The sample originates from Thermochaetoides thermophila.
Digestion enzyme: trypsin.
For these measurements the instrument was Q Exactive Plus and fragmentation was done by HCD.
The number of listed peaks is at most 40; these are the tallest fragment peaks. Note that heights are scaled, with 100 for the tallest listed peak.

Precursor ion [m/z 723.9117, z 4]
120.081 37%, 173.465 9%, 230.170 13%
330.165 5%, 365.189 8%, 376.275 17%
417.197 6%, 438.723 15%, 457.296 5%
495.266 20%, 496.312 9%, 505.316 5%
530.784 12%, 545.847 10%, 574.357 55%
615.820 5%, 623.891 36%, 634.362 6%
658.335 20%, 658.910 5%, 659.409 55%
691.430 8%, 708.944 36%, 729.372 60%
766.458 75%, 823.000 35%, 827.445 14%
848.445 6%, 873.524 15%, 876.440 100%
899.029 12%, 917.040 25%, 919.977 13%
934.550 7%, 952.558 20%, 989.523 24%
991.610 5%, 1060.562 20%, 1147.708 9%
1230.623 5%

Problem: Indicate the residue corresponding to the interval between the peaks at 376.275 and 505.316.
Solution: The residue matching the gap of 129.041 is glutamate (E), residue mass 129.043.

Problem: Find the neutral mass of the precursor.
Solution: The neutral mass is 2891.618 Da, from (m/z − 1.00728) × 4.

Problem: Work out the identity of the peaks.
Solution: 120.081: Imm-F, 230.170: cleaved tag, 330.165: internal-TLD, 376.275: y1, 417.197: internal-STLD, 496.312: y4++, 505.316: y2, 545.847: y5++, 574.357: y6++, 623.891: y7++, 634.362: y3, 658.335: b4, 659.409: y8++, 708.944: y9++, 729.372: b5, 766.458: y10++, 823.000: y11++, 848.445: a6, 873.524: y12++, 876.440: b6, 917.040: y13++, 952.558: y14++, 989.523: b7, 991.610: y4, 1060.562: b8, 1147.708: y6, 1230.623: b10-H2O

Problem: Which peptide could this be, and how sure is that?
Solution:
* [TMT6plex]-QQGDAFLASTLDVAVGVK[TMT6plex]EEK[TMT6plex] | 0.99

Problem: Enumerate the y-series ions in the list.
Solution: y1, y2, y3, y4, y5, y6, y7, y8, y9, y10, y11, y12, y13 and y14.